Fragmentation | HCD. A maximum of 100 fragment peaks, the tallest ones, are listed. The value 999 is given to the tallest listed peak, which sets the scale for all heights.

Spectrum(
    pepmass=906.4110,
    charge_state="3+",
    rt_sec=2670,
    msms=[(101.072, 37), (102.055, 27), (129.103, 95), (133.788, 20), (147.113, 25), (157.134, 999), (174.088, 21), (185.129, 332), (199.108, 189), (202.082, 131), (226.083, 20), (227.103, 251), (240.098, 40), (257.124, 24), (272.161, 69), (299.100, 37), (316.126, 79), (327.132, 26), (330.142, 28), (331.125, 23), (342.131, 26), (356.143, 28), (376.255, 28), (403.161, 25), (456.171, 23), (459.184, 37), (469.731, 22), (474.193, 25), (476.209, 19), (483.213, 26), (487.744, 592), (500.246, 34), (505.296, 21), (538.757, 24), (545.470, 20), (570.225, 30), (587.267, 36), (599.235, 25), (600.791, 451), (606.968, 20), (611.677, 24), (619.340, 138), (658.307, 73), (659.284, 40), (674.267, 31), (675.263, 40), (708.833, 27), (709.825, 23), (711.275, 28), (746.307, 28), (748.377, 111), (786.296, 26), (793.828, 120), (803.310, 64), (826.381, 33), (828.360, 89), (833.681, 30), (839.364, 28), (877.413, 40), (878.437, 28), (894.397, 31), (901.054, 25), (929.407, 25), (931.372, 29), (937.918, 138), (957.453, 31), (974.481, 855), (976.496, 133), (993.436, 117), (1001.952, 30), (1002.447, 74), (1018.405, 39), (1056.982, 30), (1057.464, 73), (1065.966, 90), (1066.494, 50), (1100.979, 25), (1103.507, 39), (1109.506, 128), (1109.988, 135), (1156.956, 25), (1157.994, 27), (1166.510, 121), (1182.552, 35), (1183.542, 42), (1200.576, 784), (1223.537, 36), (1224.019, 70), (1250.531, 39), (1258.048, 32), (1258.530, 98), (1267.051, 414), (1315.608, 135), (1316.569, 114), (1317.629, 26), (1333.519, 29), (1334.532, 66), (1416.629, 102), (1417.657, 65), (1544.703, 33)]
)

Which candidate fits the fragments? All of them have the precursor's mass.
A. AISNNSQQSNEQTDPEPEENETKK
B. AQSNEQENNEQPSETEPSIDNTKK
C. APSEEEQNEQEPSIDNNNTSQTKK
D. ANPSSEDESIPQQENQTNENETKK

Option A. In terms of matched b and y ions, the counts are 27 for A, 2 for B, 2 for C and 6 for D.

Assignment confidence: confident, 99%
Assigned peaks: y1+ (147.113), y3+ (376.255), y4+ (505.296), y5+ (619.340), y6+ (748.377), y7+ (877.413), y8+ (974.481), y8++ (487.744), y9+ (1103.507), y10+ (1200.576), y10++ (600.791), y11+ (1315.608), y11++ (658.307), y12+ (1416.629), y12++ (708.833), y13+ (1544.703), y15++ (894.397), y16++ (937.918), y17++ (1001.952), y18++ (1065.966), y19++ (1109.506), y20++ (1166.510), y21++ (1223.537), y22++ (1267.051), b2+ (185.129), b3+ (272.161), b5+ (500.246), y1-H2O+ (129.103), y8-NH3+ (957.453), y10-H2O+ (1182.552), y10-NH3+ (1183.542), y14-H2O++ (828.360), y16-NH3++ (929.407), y17-NH3++ (993.436), y18-H2O++ (1056.982), y18-NH3++ (1057.464), y19-NH3++ (1100.979), y20-NH3++ (1157.994), y22-H2O++ (1258.048), y22-NH3++ (1258.530), b5-NH3+ (483.213), b8-NH3+ (826.381), a2+ (157.134), internal SN-CO (174.088), internal PE-CO (199.108), internal SN (202.082), internal PE (227.103), internal QQ (257.124), internal SNN (316.126), internal NSQ (330.142), internal SNE (331.125), internal DPE (342.131), internal EPE (356.143), internal SNNS (403.161), internal QSNE (459.184), internal PEENE (599.235), imm. Q (101.072), imm. E (102.055)